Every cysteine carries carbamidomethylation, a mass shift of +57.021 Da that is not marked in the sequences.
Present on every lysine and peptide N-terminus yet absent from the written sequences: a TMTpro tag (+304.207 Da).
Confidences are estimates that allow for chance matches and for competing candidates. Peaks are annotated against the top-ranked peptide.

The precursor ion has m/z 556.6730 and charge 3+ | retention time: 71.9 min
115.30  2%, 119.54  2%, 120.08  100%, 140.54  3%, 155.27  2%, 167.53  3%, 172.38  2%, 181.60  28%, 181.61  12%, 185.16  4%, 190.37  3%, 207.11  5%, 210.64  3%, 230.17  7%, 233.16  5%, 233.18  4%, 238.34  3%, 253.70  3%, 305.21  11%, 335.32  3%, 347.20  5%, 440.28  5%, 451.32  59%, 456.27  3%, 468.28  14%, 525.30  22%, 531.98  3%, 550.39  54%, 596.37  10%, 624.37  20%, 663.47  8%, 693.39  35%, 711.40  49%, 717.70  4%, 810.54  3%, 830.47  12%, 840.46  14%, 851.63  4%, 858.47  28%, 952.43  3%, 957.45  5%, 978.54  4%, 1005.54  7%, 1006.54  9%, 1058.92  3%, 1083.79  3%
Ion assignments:
- immonium F, 120.08
- whole tag, 305.21
- a1, 440.28
- y1, 451.32
- b1, 468.28
- b2, 525.30
- y2, 550.39
- a3, 596.37
- b3, 624.37
- y3, 663.47
- b4-H2O, 693.39
- b4, 711.40
- y4, 810.54
- a5, 830.47
- b5-H2O, 840.46
- b5, 858.47
- b6, 1005.54
Leading candidate: YGVSFFLVK [high, 99%]
Molecular formula: C70[13C]14H128N12[15N]4O18
Monoisotopic mass: 1666.9944 Da
Intensity explained: 76%
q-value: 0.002
Cleavage: one end was not made by the enzyme
Order not shown by the fragments: none

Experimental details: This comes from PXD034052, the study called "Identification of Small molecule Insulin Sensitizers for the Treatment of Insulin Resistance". The biological material was derived from Mus musculus. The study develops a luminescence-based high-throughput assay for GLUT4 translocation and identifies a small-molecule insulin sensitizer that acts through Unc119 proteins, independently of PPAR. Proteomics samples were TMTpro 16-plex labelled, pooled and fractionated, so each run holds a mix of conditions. Experimental condition: multiplex: pooled TMTpro-16plex channels of mixed experimental conditions. Cleaved with trypsin. Fragmentation: HCD; instrument: Orbitrap Eclipse.